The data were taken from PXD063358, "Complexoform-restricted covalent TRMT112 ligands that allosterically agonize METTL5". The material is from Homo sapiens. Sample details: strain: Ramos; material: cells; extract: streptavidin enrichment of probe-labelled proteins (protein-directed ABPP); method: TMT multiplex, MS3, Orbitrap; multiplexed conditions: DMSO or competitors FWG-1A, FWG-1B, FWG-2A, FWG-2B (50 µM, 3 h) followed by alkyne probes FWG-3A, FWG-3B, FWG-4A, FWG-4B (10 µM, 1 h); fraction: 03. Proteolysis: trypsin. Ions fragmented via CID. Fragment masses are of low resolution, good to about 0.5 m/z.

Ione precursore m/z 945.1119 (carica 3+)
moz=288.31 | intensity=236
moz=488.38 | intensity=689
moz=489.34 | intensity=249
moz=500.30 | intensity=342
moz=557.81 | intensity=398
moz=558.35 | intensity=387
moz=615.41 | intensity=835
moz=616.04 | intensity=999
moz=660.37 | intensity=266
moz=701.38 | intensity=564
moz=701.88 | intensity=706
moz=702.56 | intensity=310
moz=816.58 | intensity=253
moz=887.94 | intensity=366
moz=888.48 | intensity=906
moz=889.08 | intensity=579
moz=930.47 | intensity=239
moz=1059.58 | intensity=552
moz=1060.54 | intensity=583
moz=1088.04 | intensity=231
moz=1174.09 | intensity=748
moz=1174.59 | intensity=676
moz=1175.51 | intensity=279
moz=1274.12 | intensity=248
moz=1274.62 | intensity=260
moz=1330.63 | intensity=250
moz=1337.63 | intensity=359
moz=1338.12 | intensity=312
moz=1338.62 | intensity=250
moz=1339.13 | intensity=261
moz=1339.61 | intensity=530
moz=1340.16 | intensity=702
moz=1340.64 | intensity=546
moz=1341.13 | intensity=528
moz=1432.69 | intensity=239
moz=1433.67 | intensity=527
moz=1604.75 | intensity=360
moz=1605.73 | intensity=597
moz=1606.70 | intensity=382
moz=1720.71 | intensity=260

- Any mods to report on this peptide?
  Yes. Mods: a TMTpro tag on the N-terminus and a TMTpro tag on K2.

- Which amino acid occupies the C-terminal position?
  That is arginine (R).

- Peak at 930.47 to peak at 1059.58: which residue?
  The distance between the peaks is 129.11, which fits the residue mass of glutamate (E), 129.04.

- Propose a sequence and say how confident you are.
  [TMTpro]-FK[TMTpro]DDDGDEEDENGVGDAELR (99%)

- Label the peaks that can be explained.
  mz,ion
288.31,y2
488.38,y4
660.37,y6
816.58,y8
930.47,y9
1059.58,y10
1174.59,y11
1432.69,y13
1604.75,y15
500.30,b3++
557.81,b4++
615.41,b5++
701.38,b7++
887.94,b10++
489.34,y4 M+1
1175.51,y11 M+1

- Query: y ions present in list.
  y2, y4, y6, y8, y9, y10, y11, y13 and y15.